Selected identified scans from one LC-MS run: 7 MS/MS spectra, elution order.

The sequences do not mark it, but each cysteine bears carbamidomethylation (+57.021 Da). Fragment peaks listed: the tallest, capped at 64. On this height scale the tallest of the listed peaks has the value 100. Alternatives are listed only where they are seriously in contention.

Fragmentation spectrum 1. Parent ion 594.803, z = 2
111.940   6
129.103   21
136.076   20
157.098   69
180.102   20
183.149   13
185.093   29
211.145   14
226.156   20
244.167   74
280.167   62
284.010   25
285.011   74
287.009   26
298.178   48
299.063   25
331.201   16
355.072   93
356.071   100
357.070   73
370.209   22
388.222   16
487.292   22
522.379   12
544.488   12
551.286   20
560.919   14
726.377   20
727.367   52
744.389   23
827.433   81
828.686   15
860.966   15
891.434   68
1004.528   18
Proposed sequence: SPLM(ox)QEVGSPK
Match confidence: 0.99
Formula: C50H85N13O18S
Calculated monoisotopic mass: 1187.5856 Da
Protein: TBC1 domain family member 25 (TBC1D25, Q3MII6)
Stretches of unproven order: Q5-E6, P10-K11
What each peak is: 129.103 = y1-H2O; 157.098 = a2; 183.149 = int PL-CO; 185.093 = b2; 211.145 = int PL; 226.156 = y2-H2O; 244.167 = y2; 280.167 = b3-H2O; 298.178 = b3; 331.201 = y3; 370.209 = y4-H2O; 388.222 = y4; 487.292 = y5; 551.286 = y10²⁺; 726.377 = y7-H2O; 727.367 = y7-NH3; 744.389 = y7; 827.433 = y8-CH4SO; 891.434 = y8

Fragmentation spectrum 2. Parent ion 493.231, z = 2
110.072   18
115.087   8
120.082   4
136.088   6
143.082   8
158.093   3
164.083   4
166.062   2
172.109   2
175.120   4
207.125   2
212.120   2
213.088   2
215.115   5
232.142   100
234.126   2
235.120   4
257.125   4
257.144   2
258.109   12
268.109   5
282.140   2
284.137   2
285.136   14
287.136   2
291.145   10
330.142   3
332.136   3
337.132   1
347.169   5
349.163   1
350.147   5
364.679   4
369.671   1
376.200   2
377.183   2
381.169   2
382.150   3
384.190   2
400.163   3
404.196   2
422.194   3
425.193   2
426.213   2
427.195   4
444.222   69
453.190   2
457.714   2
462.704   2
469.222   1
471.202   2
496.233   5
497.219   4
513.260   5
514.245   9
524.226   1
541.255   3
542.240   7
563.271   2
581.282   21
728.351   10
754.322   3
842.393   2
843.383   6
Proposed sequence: AAN(deam)FHPDGR
Match confidence: 0.99
Formula: C42H60N14O14
Calculated monoisotopic mass: 984.4413 Da
Protein: TBC1 domain family member 25 (TBC1D25, Q3MII6)
Stretches of unproven order: none
What each peak is: 110.072 = Imm-H; 115.087 = a2; 120.082 = Imm-F; 143.082 = b2; 158.093 = y1-NH3; 175.120 = y1; 207.125 = int HP-CO; 213.088 = int PD; 215.115 = y2-NH3; 232.142 = y2; 235.120 = int HP; 258.109 = b3; 282.140 = y5-H2O²⁺; 285.136 = int FH; 291.145 = y5²⁺; 330.142 = y3-NH3; 347.169 = y3; 350.147 = int HPD; 364.679 = y6²⁺; 400.163 = int N(deam)FH; 422.194 = y7²⁺; 426.213 = y4-H2O; 427.195 = y4-NH3; 444.222 = y4; 457.714 = y8²⁺; 471.202 = int AN(deam)FH; 497.219 = int N(deam)FHP; 514.245 = a5; 524.226 = b5-H2O; 542.240 = b5; 563.271 = y5-H2O; 581.282 = y5; 728.351 = y6; 754.322 = b7; 843.383 = y7

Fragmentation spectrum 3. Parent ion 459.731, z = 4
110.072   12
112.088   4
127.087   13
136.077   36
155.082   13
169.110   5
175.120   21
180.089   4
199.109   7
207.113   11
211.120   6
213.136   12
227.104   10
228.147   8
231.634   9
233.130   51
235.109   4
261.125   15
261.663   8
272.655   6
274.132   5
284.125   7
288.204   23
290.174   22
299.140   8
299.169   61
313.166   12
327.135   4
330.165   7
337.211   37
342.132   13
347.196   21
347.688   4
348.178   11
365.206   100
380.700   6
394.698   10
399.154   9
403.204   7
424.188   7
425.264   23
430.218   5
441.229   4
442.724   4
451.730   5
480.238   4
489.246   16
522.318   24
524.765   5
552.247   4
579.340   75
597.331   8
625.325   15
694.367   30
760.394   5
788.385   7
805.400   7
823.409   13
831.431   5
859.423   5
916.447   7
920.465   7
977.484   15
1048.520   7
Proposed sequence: RAHPYYAGPEDGPHLR
Match confidence: 0.99
Formula: C82H118N26O23
Calculated monoisotopic mass: 1834.8863 Da
Protein: TBC1 domain family member 25 (TBC1D25, Q3MII6)
Stretches of unproven order: R1-A2
What each peak is: 110.072 = Imm-H; 112.088 = Imm-R-NH3; 127.087 = int GP-CO; 136.077 = Imm-Y; 155.082 = int GP; 175.120 = y1; 199.109 = int PE-CO; 207.113 = int YA-CO; 211.120 = b2-NH3; 213.136 = y3²⁺; 227.104 = int PE; 228.147 = b2; 231.634 = b4²⁺; 233.130 = int PY-CO; 235.109 = int YA; 261.125 = int PY; 261.663 = y4²⁺; 284.125 = int GPE; 288.204 = y2; 290.174 = y5²⁺; 299.140 = int YY-CO; 313.166 = b5²⁺; 327.135 = int YY; 337.211 = a3; 342.132 = int PED; 347.196 = b3-H2O; 347.688 = y6²⁺; 348.178 = b3-NH3; 365.206 = b3; 394.698 = b6²⁺; 399.154 = int GPED; 403.204 = y7-H2O²⁺; 424.188 = int PYY; 425.264 = y3; 430.218 = b7²⁺; 451.730 = y8-H2O²⁺; 480.238 = y9-H2O²⁺; 489.246 = y9²⁺; 522.318 = y4; 524.765 = y10²⁺; 552.247 = int PYYAG; 579.340 = y5; 597.331 = a5; 625.325 = b5; 694.367 = y6; 760.394 = a6; 788.385 = b6; 805.400 = y7-H2O; 823.409 = y7; 831.431 = a7; 859.423 = b7; 916.447 = b8; 920.465 = y8; 977.484 = y9; 1048.520 = y10

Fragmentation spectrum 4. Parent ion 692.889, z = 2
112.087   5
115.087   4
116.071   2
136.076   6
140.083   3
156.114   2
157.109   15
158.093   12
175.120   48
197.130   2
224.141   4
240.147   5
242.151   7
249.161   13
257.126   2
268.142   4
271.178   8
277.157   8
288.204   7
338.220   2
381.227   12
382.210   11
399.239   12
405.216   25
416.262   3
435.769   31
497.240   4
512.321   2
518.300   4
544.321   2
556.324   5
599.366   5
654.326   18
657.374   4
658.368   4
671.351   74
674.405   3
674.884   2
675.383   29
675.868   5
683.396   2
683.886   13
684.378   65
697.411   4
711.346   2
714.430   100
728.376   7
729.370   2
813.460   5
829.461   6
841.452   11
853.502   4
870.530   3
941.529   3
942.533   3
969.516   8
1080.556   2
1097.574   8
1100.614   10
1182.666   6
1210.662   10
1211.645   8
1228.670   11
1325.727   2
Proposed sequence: RQASLDGLQQLR
Match confidence: 0.99
Formula: C57H101N21O19
Calculated monoisotopic mass: 1383.7583 Da
Protein: TBC1 domain family member 25 (TBC1D25, Q3MII6)
Stretches of unproven order: A3-S4
What each peak is: 112.087 = Imm-R-NH3; 157.109 = y1-H2O; 158.093 = y1-NH3; 175.120 = y1; 242.151 = int LQ; 257.126 = int QQ; 268.142 = b2-NH3; 271.178 = y2-NH3; 288.204 = y2; 399.239 = y3-NH3; 416.262 = y3; 544.321 = y4; 556.324 = b5; 654.326 = b6-NH3; 671.351 = b6; 683.886 = parent-H2O²⁺; 684.378 = parent-NH3²⁺; 697.411 = y6-NH3; 711.346 = b7-NH3; 714.430 = y6; 728.376 = b7; 813.460 = a8; 829.461 = y7; 841.452 = b8; 942.533 = y8; 969.516 = b9; 1080.556 = b10-NH3; 1097.574 = b10; 1100.614 = y10; 1182.666 = a11; 1210.662 = b11; 1211.645 = y11-NH3; 1228.670 = y11

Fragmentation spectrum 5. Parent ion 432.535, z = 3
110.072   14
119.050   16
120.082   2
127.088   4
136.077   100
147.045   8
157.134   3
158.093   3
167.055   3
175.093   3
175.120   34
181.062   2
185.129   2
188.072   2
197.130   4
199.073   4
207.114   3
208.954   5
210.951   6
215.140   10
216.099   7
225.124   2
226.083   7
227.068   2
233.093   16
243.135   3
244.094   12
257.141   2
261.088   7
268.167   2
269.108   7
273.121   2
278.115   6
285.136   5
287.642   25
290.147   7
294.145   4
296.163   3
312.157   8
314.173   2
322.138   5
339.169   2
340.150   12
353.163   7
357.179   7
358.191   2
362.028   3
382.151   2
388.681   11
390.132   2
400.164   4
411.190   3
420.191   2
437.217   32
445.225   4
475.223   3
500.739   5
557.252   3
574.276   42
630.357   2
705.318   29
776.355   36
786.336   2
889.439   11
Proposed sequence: YNELAMHFDR
Match confidence: 0.99
Formula: C57H82N16O17S
Calculated monoisotopic mass: 1294.5765 Da
Protein: TBC1 domain family member 25 (TBC1D25, Q3MII6)
Stretches of unproven order: Y1-N2
What each peak is: 110.072 = Imm-H; 120.082 = Imm-F; 136.077 = Imm-Y; 157.134 = int LA-CO; 158.093 = y1-NH3; 175.120 = y1; 185.129 = int LA; 215.140 = int EL-CO; 216.099 = int NE-CO; 225.124 = int EL-H2O; 226.083 = int NE-H2O; 243.135 = int EL; 244.094 = int NE; 257.141 = int HF-CO; 261.088 = b2-NH3; 269.108 = int MH; 273.121 = y2-NH3; 278.115 = b2; 285.136 = int HF; 287.642 = y4²⁺; 290.147 = y2; 296.163 = int ELA-H2O; 314.173 = int ELA; 339.169 = int NEL-H2O; 353.163 = y5²⁺; 357.179 = int NEL; 388.681 = y6²⁺; 390.132 = b3-NH3; 400.164 = int HFD; 420.191 = y3-NH3; 437.217 = y3; 445.225 = y7²⁺; 500.739 = y8-H2O²⁺; 557.252 = y4-NH3; 574.276 = y4; 705.318 = y5; 776.355 = y6; 889.439 = y7

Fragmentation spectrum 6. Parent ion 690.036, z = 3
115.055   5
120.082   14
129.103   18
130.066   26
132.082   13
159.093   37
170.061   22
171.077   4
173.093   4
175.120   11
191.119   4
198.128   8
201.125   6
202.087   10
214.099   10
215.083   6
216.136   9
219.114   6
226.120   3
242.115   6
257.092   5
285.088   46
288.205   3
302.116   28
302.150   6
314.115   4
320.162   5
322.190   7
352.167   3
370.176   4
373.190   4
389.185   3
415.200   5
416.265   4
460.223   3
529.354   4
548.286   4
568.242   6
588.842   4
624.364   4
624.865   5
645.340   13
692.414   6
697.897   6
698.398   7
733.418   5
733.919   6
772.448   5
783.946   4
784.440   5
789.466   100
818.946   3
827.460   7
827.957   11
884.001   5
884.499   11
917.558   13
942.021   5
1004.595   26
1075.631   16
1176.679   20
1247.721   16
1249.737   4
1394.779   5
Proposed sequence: WDLSTAFATASKPYLQLR
Match confidence: 0.99
Formula: C96H146N24O27
Calculated monoisotopic mass: 2067.0789 Da
Protein: TBC1 domain family member 25 (TBC1D25, Q3MII6)
Stretches of unproven order: W1-D2
What each peak is: 120.082 = Imm-F; 159.093 = Imm-W; 173.093 = int TA; 175.120 = y1; 191.119 = int AF-CO; 201.125 = int LS; 216.136 = int SK; 219.114 = int AF; 288.205 = y2; 302.116 = b2; 302.150 = int TAF-H2O; 320.162 = int TAF; 415.200 = b3; 416.265 = y3; 529.354 = y4; 588.842 = y10²⁺; 624.364 = y11²⁺; 624.865 = y11²⁺ iso1; 692.414 = y5; 697.897 = y12²⁺; 698.398 = y12²⁺ iso1; 733.418 = y13²⁺; 733.919 = y13²⁺ iso1; 772.448 = y6-NH3; 783.946 = y14²⁺; 784.440 = y14²⁺ iso1; 789.466 = y6; 818.946 = y15-NH3²⁺; 827.460 = y15²⁺; 827.957 = y15²⁺ iso1; 884.001 = y16²⁺; 917.558 = y7; 1004.595 = y8; 1075.631 = y9; 1176.679 = y10; 1247.721 = y11; 1394.779 = y12

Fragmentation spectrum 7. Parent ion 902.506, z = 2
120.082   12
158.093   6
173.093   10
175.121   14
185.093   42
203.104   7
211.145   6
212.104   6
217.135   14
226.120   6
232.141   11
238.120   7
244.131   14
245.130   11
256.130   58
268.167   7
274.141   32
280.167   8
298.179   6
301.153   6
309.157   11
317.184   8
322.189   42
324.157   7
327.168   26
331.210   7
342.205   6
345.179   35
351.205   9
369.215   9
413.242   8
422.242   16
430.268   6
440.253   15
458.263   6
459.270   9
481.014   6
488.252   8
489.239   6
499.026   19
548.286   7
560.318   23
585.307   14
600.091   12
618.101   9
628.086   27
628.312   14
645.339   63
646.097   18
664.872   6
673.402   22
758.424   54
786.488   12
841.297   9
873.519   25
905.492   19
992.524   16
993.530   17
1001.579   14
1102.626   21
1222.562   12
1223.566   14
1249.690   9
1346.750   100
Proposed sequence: TTAALPFTQSILTQVGR
Match confidence: 0.99
Formula: C80H134N22O25
Calculated monoisotopic mass: 1802.9890 Da
Protein: TBC1 domain family member 25 (TBC1D25, Q3MII6)
Stretches of unproven order: none
What each peak is: 120.082 = Imm-F; 158.093 = y1-NH3; 173.093 = int TA; 175.121 = y1; 185.093 = b2-H2O; 203.104 = b2; 211.145 = int LP; 217.135 = int PF-CO; 226.120 = int TAA-H2O; 232.141 = y2; 244.131 = int TAA; 245.130 = int PF; 256.130 = b3-H2O; 274.141 = b3; 317.184 = a4; 327.168 = b4-H2O; 331.210 = y3; 345.179 = b4; 430.268 = a5; 440.253 = b5-H2O; 458.263 = b5; 459.270 = y4; 560.318 = y5; 664.872 = y12-H2O²⁺; 673.402 = y6; 786.488 = y7; 873.519 = y8; 1001.579 = y9; 1102.626 = y10; 1249.690 = y11; 1346.750 = y12

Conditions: The sample is from Homo sapiens. The fragments were produced by HCD.